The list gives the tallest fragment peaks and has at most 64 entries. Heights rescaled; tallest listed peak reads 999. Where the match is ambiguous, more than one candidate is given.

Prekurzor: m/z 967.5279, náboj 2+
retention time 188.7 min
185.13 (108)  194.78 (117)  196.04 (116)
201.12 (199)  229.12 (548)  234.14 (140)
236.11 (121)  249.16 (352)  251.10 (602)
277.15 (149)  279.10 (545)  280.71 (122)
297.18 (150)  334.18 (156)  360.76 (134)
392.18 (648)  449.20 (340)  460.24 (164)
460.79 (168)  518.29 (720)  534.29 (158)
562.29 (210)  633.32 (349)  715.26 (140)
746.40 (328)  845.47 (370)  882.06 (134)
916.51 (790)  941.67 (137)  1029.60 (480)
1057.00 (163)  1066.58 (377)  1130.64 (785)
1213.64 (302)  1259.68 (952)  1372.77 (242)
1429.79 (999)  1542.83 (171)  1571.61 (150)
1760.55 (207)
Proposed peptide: IDYLGLETLAVIDETLR
Estimated confidence: 99%
Modified residues: none
Chemical formula: C87H144N20O29
Theoretical neutral mass: 1933.0408 Da
Mass error: +0.2 ppm
Share of listed intensity explained: 77%
Source protein: DNA polymerase III subunit alpha (dnaE, Q8KE50)
Position in protein: 583-599
Neutral mass: 1933.041 Da
Residues whose order the peaks leave open: I1-D2, E14-R17
Identified fragments: 518.29 [y4+], 633.32 [y5+], 746.40 [y6+], 845.47 [y7+], 916.51 [y8+], 1029.60 [y9+], 1130.64 [y10+], 1259.68 [y11+], 1372.77 [y12+], 1429.79 [y13+], 229.12 [b2+], 392.18 [b3+], 562.29 [b5+], 201.12 [a2+], 534.29 [a5+], 185.13 [internal-LA], 249.16 [internal-YL-CO], 251.10 [internal-DY-CO], 277.15 [internal-YL], 279.10 [internal-DY], 334.18 [internal-YLG], 449.20 [internal-DYLG]

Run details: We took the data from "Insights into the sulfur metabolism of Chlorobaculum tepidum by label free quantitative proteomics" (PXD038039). The sample comes from Chlorobaculum tepidum TLS. The sample: material: whole cell lysate; time: 20 hours post incubation. Digestion was done with trypsin. Dissociation method: HCD.